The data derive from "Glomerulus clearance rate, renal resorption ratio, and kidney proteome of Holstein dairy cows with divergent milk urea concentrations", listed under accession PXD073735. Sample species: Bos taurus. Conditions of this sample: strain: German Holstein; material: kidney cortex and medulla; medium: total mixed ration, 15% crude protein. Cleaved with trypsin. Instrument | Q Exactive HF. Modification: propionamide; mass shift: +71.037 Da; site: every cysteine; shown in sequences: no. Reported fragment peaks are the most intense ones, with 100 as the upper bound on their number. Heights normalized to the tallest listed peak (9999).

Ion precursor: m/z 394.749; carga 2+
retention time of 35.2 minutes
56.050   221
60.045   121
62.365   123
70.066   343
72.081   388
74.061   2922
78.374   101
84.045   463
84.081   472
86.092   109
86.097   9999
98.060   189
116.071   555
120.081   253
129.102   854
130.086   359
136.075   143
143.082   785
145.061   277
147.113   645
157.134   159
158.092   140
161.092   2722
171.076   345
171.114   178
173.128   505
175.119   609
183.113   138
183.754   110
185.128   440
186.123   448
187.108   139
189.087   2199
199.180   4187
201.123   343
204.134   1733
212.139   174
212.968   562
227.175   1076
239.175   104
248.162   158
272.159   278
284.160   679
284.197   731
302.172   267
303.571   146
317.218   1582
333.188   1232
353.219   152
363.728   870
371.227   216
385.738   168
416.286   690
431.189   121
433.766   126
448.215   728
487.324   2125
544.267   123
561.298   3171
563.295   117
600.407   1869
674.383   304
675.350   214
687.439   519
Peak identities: y1 147.113, y2 204.134, y3 317.218, y4 416.286, y5 487.324, y6 600.407, y7 687.439, b2 189.087, b3 302.172, y1-18 129.102, y1-17 130.086, y2-18 186.123, y2-17 187.108, b2-18 171.076, b3-18 284.160, a1 74.061, a2 161.092, parent-18^2+ 385.738, int(LA-28) 157.134, int(AV) 171.114, int(SL-28) 173.128, int(SL-18) 183.113, int(LA) 185.128, int(SL) 201.123, int(SLA) 272.159, int(LAV) 284.197, int(SLAV) 371.227, S immonium 60.045, V immonium 72.081, K-17 immonium 84.081, L/I immonium 86.097
Candidates:
1. TSLAVLGK - 99%
Chemical formula: C35H65N9O11 | Matched intensity: 66% | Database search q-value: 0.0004 | Neutral mass: 787.483 Da